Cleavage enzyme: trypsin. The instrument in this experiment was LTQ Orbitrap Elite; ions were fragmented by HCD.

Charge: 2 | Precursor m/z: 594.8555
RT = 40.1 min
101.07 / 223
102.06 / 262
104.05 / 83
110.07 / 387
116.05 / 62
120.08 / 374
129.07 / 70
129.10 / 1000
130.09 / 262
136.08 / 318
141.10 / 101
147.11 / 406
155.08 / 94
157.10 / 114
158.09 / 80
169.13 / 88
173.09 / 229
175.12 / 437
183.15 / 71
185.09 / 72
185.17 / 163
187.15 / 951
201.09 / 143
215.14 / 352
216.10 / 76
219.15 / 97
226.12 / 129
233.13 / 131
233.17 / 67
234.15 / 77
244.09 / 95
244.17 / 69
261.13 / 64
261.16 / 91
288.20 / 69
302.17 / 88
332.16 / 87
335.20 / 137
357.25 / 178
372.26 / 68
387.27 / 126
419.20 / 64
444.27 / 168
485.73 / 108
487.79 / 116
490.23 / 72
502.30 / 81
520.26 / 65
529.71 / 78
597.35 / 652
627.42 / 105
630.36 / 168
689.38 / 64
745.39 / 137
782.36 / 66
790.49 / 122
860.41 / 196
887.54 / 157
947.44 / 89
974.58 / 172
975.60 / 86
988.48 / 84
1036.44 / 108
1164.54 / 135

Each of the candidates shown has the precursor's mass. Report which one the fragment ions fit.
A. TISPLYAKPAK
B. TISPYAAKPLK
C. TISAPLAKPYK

Candidate B.

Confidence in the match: 99%
Peak annotations: 129.10 y1-H2O; 130.09 y1-NH3; 136.08 Y immonium; 147.11 y1; 187.15 a2; 215.14 b2; 302.17 b3; 332.16 PYA internal; 357.25 y3; 419.20 SPYA internal; 444.27 y8++; 487.79 y9++; 627.42 y6; 790.49 y7; 887.54 y8; 974.58 y9